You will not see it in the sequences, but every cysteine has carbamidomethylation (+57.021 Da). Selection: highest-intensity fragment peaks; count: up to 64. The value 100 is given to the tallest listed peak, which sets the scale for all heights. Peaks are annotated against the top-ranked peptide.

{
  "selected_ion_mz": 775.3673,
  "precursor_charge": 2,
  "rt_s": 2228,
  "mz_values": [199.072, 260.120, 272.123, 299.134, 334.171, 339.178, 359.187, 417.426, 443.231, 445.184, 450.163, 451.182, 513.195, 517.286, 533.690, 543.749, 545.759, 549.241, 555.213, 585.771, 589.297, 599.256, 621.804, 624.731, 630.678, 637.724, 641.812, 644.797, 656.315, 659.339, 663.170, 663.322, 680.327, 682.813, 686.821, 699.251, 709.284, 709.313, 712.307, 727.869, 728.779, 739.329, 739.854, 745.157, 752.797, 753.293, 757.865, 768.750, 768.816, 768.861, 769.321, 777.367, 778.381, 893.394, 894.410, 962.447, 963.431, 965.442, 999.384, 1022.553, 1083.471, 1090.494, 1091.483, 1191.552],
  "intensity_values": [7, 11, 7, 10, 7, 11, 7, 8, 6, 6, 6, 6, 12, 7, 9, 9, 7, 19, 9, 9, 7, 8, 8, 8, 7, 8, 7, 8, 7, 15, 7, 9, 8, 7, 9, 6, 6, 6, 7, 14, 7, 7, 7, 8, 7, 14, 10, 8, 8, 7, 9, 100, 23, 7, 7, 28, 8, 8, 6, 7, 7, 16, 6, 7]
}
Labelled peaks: 549.241 -> y4, 962.447 -> y7 +WNL, 1090.494 -> y8 +Q, 545.759 -> y8(2+), 1191.552 -> y9 +T, 260.120 -> b3 +STA, 359.187 -> b4 +V
Peptide call: STAVTQWNLVCDR
ID confidence: strong, 90%
Modified residues: only the fixed ones; Calculated monoisotopic mass: 1548.7355 Da; Error: -9.9 ppm; Explained intensity: 14%; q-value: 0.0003; Observed mass: 1548.720 Da; Residues whose order the peaks leave open: S1-A3, W7-L9, V10-R13

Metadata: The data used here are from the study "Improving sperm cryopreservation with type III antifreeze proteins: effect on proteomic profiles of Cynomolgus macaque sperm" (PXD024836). Experimental condition: organism: Macaca fascicularis; material: sperm. Digestion of the proteins employed trypsin. Tandem mass spectra were obtained on timsTOF Pro.